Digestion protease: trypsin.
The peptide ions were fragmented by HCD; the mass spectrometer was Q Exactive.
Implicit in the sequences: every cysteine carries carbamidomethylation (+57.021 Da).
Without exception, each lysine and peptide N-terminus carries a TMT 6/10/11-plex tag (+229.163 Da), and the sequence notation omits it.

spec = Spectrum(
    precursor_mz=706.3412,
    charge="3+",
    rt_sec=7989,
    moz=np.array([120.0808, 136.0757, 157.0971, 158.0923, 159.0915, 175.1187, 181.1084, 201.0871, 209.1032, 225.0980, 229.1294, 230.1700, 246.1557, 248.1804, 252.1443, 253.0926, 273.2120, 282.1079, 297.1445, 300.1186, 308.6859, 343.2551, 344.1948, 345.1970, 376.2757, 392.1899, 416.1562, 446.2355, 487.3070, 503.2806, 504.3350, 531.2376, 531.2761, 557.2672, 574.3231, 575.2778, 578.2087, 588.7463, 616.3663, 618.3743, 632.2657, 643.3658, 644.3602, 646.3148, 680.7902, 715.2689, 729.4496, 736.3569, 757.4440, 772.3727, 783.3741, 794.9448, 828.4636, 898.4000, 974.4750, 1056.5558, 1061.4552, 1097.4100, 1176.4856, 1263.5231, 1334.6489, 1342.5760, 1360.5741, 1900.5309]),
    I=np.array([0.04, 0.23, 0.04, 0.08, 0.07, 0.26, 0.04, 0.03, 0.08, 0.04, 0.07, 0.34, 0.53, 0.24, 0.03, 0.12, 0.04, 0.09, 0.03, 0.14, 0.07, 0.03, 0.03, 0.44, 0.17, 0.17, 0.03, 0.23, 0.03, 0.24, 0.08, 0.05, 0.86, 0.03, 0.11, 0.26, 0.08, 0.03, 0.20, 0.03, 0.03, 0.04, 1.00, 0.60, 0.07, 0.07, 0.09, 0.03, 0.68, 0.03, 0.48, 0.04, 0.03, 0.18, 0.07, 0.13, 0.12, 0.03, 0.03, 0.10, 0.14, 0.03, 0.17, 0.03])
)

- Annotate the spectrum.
  175.12 (y1); 246.16 (y2); 446.24 (y4); 575.28 (y5); 646.31 (y6); 783.37 (y7); 392.19 (y7^2); 898.40 (y8); 1061.46 (y9); 531.24 (y9^2); 1176.49 (y10); 588.75 (y10^2); 1263.52 (y11); 632.27 (y11^2); 1360.57 (y12); 680.79 (y12^2); 345.20 (b1); 531.28 (b2); 644.36 (b3); 757.44 (b4); 1056.56 (b7); 1334.65 (b9); 736.36 (b10^2); 158.09 (y1-17); 229.13 (y2-17); 557.27 (y5-18); 1342.58 (y12-18); 503.28 (a2); 616.37 (a3); 729.45 (a4); 181.11 (HA-28 internal); 201.09 (AE internal); 209.10 (HA internal); 225.10 (DH-28 internal); 253.09 (DH internal); 282.11 (PSD-18 internal); 300.12 (PSD internal); 416.16 (YDH internal); 578.21 (PSDYD internal); 715.27 (PSDYDH internal); 136.08 (imm. Y); 159.09 (imm. W); 230.17 (cleaved tag)

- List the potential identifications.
  DWILPSDYDHAEAEAR
How sure: confident

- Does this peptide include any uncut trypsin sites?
  There are none.

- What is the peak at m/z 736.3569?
  The peak at m/z 736.3569 belongs to b10^2, i.e. the first 10 residues (DWILPSDYDH), charge 2+.

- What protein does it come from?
  Calumenin (CALU, O43852), residues 256 to 271.